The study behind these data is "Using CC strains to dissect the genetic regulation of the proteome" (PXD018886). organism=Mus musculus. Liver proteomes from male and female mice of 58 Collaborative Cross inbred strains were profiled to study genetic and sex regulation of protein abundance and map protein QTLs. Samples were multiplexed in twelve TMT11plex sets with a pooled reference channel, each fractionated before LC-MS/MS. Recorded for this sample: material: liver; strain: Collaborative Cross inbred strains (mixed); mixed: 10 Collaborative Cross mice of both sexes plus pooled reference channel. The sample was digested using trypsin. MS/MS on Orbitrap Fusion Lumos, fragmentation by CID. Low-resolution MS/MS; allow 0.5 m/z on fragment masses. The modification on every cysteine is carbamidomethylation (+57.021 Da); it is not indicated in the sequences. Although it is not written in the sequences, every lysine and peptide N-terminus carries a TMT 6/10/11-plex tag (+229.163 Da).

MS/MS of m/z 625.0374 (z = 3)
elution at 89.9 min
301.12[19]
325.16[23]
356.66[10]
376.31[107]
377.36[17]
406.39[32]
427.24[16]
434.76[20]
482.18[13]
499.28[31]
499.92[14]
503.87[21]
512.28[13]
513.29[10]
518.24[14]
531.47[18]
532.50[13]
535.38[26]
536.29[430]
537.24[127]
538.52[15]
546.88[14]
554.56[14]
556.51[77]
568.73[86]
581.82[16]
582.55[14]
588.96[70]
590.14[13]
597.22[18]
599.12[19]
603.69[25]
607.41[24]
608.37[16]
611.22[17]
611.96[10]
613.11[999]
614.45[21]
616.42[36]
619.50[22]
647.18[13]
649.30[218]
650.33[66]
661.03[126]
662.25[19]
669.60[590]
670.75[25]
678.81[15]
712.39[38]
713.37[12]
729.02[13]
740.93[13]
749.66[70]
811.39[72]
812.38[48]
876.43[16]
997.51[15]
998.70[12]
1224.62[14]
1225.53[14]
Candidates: {"AANILVGENLICK": "confident"}
Mods: only the fixed ones | Molecular formula: C77[13C]8H147N19[15N]2O23S | Mass error: -0.3 ppm | Share of listed intensity explained: 76% | Observed mass: 1872.090 Da | Order taken from the database: A1-L5
Peak annotations:
301.12[19] (?)
325.16[23] (y(3)^2+)
356.66[10] (?)
376.31[107] (y(1))
377.36[17] (y(1) isotope)
406.39[32] (b(6)^2+)
427.24[16] (?)
434.76[20] (b(7)^2+)
482.18[13] (?)
499.28[31] (b(8)^2+)
499.92[14] (?)
503.87[21] (?)
512.28[13] (?)
513.29[10] (?)
518.24[14] (?)
531.47[18] (?)
532.50[13] (?)
535.38[26] (?)
536.29[430] (y(2))
537.24[127] (y(2) isotope)
538.52[15] (?)
546.88[14] (?)
554.56[14] (?)
556.51[77] (b(9)^2+)
568.73[86] (?)
581.82[16] (?)
582.55[14] (?)
588.96[70] (?)
590.14[13] (?)
597.22[18] (?)
599.12[19] (?)
603.69[25] (?)
607.41[24] (?)
608.37[16] (?)
611.22[17] (?)
611.96[10] (?)
613.11[999] (b(10)^2+)
614.45[21] (?)
616.42[36] (?)
619.50[22] (?)
647.18[13] (?)
649.30[218] (y(3))
650.33[66] (y(3) isotope)
661.03[126] (?)
662.25[19] (?)
669.60[590] (b(11)^2+)
670.75[25] (?)
678.81[15] (?)
712.39[38] (b(5))
713.37[12] (b(5) isotope)
729.02[13] (?)
740.93[13] (?)
749.66[70] (b(12)^2+)
811.39[72] (b(6))
812.38[48] (b(6) isotope)
876.43[16] (?)
997.51[15] (?)
998.70[12] (?)
1224.62[14] (?)
1225.53[14] (?)